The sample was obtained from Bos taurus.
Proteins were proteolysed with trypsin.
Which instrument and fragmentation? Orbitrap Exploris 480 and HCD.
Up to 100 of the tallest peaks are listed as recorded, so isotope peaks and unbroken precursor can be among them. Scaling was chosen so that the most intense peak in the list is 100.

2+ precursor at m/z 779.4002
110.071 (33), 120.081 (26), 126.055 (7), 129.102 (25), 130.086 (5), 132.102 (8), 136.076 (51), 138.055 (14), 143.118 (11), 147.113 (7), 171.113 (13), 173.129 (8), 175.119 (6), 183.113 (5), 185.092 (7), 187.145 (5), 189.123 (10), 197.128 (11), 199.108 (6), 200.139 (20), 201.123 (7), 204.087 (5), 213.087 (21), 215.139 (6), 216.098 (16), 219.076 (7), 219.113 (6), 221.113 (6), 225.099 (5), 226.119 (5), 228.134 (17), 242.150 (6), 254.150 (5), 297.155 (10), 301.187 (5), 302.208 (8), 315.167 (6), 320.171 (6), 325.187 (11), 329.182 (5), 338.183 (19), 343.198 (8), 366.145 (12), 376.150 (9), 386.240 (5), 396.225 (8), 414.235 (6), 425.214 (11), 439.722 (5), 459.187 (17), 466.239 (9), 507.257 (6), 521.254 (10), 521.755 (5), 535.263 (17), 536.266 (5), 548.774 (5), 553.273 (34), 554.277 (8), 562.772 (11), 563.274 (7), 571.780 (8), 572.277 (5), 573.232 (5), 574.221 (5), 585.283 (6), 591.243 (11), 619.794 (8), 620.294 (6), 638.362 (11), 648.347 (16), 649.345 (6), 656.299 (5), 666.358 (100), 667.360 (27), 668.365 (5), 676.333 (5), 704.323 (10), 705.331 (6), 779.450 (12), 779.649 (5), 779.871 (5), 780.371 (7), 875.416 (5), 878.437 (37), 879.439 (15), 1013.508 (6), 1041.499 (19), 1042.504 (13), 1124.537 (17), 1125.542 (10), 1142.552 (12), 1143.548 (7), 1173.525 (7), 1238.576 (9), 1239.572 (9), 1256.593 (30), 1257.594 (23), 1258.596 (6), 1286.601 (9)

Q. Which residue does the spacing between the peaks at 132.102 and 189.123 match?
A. They sit 57.021 apart, and that matches glycine (G) (residue mass 57.021).

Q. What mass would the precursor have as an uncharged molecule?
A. 1556.786 Da [(m/z − 1.00728) × 2].

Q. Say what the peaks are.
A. 132.102 [y1]; 189.123 [y2]; 302.208 [y3]; 201.123 [b2]; 338.183 [b3]; 425.214 [b4]; 553.273 [b5]; 666.358 [b6]; 878.437 [b8]; 439.722 [b8^2+]; 1041.499 [b9]; 521.254 [b9^2+]; 1142.552 [b10]; 571.780 [b10^2+]; 1256.593 [b11]; 171.113 [y2-H2O]; 875.416 [y8-NH3]; 183.113 [b2-H2O]; 320.171 [b3-H2O]; 535.263 [b5-H2O]; 648.347 [b6-H2O]; 1124.537 [b10-H2O]; 562.772 [b10-H2O^2+]; 1238.576 [b11-H2O]; 1239.572 [b11-NH3]; 619.794 [b11-H2O^2+]; 676.333 [b12-H2O^2+]; 173.129 [a2]; 638.362 [a6]; 1013.508 [a9]; 185.092 [int PD-CO]; 200.139 [int NI-CO]; 213.087 [int PD]; 216.098 [int SQ]; 225.099 [int HS]; 228.134 [int NI]; 242.150 [int QL]; 329.182 [int SQL]; 376.150 [int PDY]; 466.239 [int IHSQ]; 591.243 [int PDYTN]; 704.323 [int PDYTNI]; 110.071 [Imm-H]; 136.076 [Imm-Y]; 521.755 [b9^2+ 13C]; 536.266 [b5-H2O 13C]; 554.277 [b5 13C]; 563.274 [b10-H2O^2+ 13C]; 572.277 [b10^2+ 13C]; 620.294 [b11-H2O^2+ 13C]; 649.345 [b6-H2O 13C]; 667.360 [b6 13C]; 668.365 [b6 13C2]; 705.331 [int PDYTNI 13C]; 879.439 [b8 13C]; 1042.504 [b9 13C]; 1125.542 [b10-H2O 13C]; 1143.548 [b10 13C]; 1257.594 [b11 13C]; 1258.596 [b11 13C2]

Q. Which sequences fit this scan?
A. SIHSQLPDYTNIGL [firm]

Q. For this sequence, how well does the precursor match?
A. We calculate m/z 779.3990, so the error is +1.5 ppm.

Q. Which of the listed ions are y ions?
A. y1, y2 and y3.

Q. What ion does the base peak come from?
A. m/z 666.358 is identified as b6, representing the first 6 residues (SIHSQL), charge 1+.

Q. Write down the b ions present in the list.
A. b2, b3, b4, b5, b6, b8, b9, b10 and b11.